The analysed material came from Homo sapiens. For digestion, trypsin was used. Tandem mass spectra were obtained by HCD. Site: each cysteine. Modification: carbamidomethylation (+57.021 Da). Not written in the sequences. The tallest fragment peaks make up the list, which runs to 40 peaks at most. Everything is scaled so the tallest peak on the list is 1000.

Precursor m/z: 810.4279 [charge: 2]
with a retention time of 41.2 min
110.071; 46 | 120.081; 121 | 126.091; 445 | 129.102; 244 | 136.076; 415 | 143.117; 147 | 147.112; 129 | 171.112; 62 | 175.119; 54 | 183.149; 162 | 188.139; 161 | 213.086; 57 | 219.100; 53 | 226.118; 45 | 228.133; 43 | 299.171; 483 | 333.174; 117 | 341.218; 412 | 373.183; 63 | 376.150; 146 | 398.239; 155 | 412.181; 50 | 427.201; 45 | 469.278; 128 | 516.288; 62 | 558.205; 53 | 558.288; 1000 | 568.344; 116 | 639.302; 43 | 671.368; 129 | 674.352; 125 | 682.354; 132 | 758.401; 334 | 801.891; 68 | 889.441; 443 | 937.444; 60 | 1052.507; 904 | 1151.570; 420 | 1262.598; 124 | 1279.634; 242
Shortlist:
* [+42.0106]-GIKQVYMSLPQGEK, probability 70%
* GIK[+42.0106]QVYMSLPQGEK, probability 30%
The fragments leave the site open.
Protein: Glutamine synthetase (GLUL, P15104)
Residues: 12-25
Neutral mass: 1618.841 Da
Fragment assignments under the best match: 558.288 = y5, 1052.507 = y9, 889.441 = y8, 1151.570 = y10, 136.076 = immonium Y, 341.218 = b3, 758.401 = y7, 129.102 = y1-18, 1279.634 = y11, 147.112 = y1, 671.368 = y6, 469.278 = b4, 1262.598 = y11-17, 333.174 = y3, 568.344 = b5, 412.181 = int. PQGE, 226.118 = int. PQ, 228.133 = int. QV